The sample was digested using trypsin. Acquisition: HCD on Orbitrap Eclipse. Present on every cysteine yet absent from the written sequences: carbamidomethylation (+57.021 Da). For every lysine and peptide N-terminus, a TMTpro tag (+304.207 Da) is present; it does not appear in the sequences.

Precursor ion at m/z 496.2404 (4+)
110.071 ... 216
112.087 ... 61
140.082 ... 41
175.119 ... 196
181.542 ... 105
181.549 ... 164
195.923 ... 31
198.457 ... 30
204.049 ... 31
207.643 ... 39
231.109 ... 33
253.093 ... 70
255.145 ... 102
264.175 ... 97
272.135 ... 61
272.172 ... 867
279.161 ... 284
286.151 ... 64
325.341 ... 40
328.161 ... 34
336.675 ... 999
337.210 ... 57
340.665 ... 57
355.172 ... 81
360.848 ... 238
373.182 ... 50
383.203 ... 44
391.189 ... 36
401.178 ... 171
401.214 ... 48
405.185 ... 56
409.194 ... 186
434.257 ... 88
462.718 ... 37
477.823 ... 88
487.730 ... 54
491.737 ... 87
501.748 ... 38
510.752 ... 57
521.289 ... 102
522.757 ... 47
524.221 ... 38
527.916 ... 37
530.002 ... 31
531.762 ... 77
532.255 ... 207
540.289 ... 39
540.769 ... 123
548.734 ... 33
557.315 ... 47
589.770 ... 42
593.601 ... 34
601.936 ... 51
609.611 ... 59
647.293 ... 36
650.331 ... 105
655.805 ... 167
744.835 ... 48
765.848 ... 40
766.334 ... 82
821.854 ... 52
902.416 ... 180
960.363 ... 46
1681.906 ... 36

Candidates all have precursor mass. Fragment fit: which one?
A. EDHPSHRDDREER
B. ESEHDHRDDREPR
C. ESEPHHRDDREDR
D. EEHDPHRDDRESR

(B)
b and y ions matched to peaks: 2 for A, 14 for B, 4 for C and 3 for D.

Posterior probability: 0.99
Annotation:
175.119  y1
272.172  y2
401.214  y3
557.315  y4
279.161  y4(2+)
336.675  y5(2+)
540.769  y8(2+)
360.848  y8(3+)
434.257  b1
521.289  b2
650.331  b3
902.416  b5
655.805  b8(2+)
527.916  b10(3+)
255.145  y2-17
383.203  y3-18
540.289  y4-17
328.161  y5-17(2+)
531.762  y8-18(2+)
532.255  y8-17(2+)
765.848  y12-18(2+)
766.334  y12-17(2+)
647.293  b8-17(2+)
491.737  p-18(4+)
253.093  internal HD
272.135  internal RD
286.151  internal RE
401.178  internal DRE
409.194  internal DHR
524.221  internal DHRD
110.071  immonium H
112.087  immonium R-17